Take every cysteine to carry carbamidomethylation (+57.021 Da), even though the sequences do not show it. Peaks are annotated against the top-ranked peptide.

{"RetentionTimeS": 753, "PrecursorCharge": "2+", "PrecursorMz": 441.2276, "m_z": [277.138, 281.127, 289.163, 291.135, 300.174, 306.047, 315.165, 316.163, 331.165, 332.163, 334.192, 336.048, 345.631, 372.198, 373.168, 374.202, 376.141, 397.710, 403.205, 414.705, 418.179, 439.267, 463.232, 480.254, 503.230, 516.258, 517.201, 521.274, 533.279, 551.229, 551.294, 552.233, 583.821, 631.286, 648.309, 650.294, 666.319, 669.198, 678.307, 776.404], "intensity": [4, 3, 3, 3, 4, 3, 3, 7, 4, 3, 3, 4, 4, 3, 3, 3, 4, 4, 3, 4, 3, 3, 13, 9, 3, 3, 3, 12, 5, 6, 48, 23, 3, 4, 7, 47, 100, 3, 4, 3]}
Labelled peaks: 480.254 y4; 551.294 y5; 666.319 y6; 397.710 y7²⁺; 331.165 b3; 316.163 y3-NH3; 463.232 y4-NH3; 533.279 y5-H2O; 648.309 y6-H2O; 776.404 y7-H2O; 315.165 internal KDA
Candidate: SKDAFGTR [99%]
Calculated mass: 880.4403 Da | Explained intensity: 54%

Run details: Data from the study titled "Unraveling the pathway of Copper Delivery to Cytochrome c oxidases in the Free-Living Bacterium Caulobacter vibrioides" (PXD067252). Organism: Caulobacter vibrioides NA1000. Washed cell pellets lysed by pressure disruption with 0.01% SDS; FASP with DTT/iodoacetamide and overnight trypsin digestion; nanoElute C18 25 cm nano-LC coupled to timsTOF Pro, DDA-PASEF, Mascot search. Sample details: strain: NA1000; material: whole cells. Proteolysis was carried out with trypsin. Instrument | timsTOF Pro.